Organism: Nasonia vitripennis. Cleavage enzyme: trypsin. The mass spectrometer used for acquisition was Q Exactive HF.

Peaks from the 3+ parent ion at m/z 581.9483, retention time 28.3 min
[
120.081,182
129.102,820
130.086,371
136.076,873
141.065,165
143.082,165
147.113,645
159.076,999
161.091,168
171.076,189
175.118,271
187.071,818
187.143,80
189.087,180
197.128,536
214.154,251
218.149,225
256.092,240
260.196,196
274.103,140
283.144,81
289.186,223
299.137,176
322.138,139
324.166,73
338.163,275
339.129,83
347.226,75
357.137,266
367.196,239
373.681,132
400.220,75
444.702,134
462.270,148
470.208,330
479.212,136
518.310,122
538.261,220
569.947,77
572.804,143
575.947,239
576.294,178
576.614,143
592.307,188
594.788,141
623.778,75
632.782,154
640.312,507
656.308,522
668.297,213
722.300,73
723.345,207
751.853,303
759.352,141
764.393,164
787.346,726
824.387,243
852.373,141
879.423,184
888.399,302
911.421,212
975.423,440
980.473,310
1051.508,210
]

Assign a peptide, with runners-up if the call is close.
* QLANEHATDSTNAMIK (near certain)

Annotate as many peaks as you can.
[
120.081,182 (unknown)
129.102,820 (y1-H2O)
130.086,371 (y1-NH3)
136.076,873 (unknown)
141.065,165 (unknown)
143.082,165 (unknown)
147.113,645 (y1)
159.076,999 (unknown)
161.091,168 (unknown)
171.076,189 (unknown)
175.118,271 (unknown)
187.071,818 (unknown)
187.143,80 (unknown)
189.087,180 (unknown)
197.128,536 (unknown)
214.154,251 (a2)
218.149,225 (unknown)
256.092,240 (unknown)
260.196,196 (y2)
274.103,140 (unknown)
283.144,81 (unknown)
289.186,223 (unknown)
299.137,176 (unknown)
322.138,139 (unknown)
324.166,73 (unknown)
338.163,275 (b6-H2O++)
339.129,83 (unknown)
347.226,75 (unknown)
357.137,266 (unknown)
367.196,239 (unknown)
373.681,132 (b7-H2O++)
400.220,75 (unknown)
444.702,134 (unknown)
462.270,148 (y4)
470.208,330 (unknown)
479.212,136 (unknown)
518.310,122 (unknown)
538.261,220 (b5-H2O)
569.947,77 (unknown)
572.804,143 (unknown)
575.947,239 (prec-H2O+++)
576.294,178 (unknown)
576.614,143 (unknown)
592.307,188 (unknown)
594.788,141 (y11++)
623.778,75 (unknown)
632.782,154 (b12-H2O++)
640.312,507 (unknown)
656.308,522 (unknown)
668.297,213 (b13-H2O++)
722.300,73 (unknown)
723.345,207 (unknown)
751.853,303 (y14++)
759.352,141 (unknown)
764.393,164 (y7)
787.346,726 (unknown)
824.387,243 (unknown)
852.373,141 (unknown)
879.423,184 (y8)
888.399,302 (unknown)
911.421,212 (unknown)
975.423,440 (unknown)
980.473,310 (y9)
1051.508,210 (y10)
]
Probably co-isolated: DASTM[+15.9949]GYMAAK [z=2] - b2 187.071, y2 218.149, b3 274.103, y3 289.186, y6 640.312, y7 787.346, y8 888.399, y9 975.423